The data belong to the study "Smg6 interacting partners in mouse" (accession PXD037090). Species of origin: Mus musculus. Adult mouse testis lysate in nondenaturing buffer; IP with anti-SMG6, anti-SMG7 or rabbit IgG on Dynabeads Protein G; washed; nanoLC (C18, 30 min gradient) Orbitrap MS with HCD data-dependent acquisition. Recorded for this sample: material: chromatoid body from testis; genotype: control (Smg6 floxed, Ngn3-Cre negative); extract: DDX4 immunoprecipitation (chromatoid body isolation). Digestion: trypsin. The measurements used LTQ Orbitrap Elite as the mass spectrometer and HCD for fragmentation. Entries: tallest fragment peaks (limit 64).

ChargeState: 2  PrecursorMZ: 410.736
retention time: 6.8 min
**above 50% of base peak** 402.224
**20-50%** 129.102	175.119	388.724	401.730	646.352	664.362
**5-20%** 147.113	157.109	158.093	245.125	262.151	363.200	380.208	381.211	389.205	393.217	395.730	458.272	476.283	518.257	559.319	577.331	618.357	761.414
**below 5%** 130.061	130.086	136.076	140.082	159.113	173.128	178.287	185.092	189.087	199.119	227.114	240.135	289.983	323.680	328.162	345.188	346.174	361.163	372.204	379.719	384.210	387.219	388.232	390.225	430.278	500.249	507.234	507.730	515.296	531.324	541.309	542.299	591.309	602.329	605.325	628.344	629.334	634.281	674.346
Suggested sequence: RSTITSR (prob. 0.99)
Monoisotopic mass: 819.4563 Da
Intensity explained: 64%
Bonds covered: 6 of 6
Precursor neutral mass: 819.457 Da
Fragment assignments:
175.119	y1 +R
262.151	y2 +S
363.200	y3 +T
476.283	y4 +I
577.331	y5 +T
664.362	y6 +S
345.188	b3 +RST
458.272	b4 +I
559.319	b5 +T
646.352	b6 +S
323.680	b6^2
157.109	y1-H2O
158.093	y1-NH3
245.125	y2-NH3
346.174	y3-NH3
227.114	b2-NH3
328.162	b3-NH3
541.309	b5-H2O
542.299	b5-NH3
628.344	b6-H2O
430.278	a4
531.324	a5
618.357	a6
401.730	prec-H2O^2
402.224	prec-NH3^2
189.087	int. ST